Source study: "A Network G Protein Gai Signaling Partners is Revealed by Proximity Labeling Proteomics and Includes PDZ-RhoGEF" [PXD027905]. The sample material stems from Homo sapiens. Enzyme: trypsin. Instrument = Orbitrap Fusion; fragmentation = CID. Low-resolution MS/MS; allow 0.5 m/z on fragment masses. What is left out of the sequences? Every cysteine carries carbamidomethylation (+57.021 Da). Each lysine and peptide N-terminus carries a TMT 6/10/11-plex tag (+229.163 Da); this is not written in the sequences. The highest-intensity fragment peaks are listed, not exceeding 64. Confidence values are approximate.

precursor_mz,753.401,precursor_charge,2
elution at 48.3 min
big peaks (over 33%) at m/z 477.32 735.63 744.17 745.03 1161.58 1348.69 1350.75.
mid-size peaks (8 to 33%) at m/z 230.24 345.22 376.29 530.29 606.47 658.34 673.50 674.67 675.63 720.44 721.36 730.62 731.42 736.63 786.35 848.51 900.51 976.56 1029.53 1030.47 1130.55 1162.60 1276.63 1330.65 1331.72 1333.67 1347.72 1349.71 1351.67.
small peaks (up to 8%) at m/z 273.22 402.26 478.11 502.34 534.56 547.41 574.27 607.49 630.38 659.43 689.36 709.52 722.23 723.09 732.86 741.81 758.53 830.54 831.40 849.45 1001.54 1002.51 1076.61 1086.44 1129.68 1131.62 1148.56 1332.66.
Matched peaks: b1 (345.22), y1 (376.29), b2 (402.26), y2 (477.32), a3 (502.34), b3 (530.29), y3 (606.47), a4 (630.38), b4 (658.34), b4 isotope (659.43), y4 (720.44), y4 isotope (721.36), parent-H2O++ (744.17), b5 (786.35), y5-H2O (830.54), y5-NH3 (831.40), y5 (848.51), y5 isotope (849.45), b6 (900.51), y6 (976.56), a7 (1001.54), b7 (1029.53), b7 isotope (1030.47), b8 (1130.55), b8 isotope (1131.62), y8 (1161.58), y8 isotope (1162.60)
Candidate sequences:
#1 DGQQQNETK - 99%
Modified residues: only the fixed ones; Theoretical neutral mass: 1504.7887 Da; Explained intensity: 49%; Cleavages seen: 8 of 8; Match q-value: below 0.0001; Protein: MAP7 domain-containing protein 3 (MAP7D3, Q8IWC1); Protein positions: 654-662; Precursor neutral mass: 1504.787 Da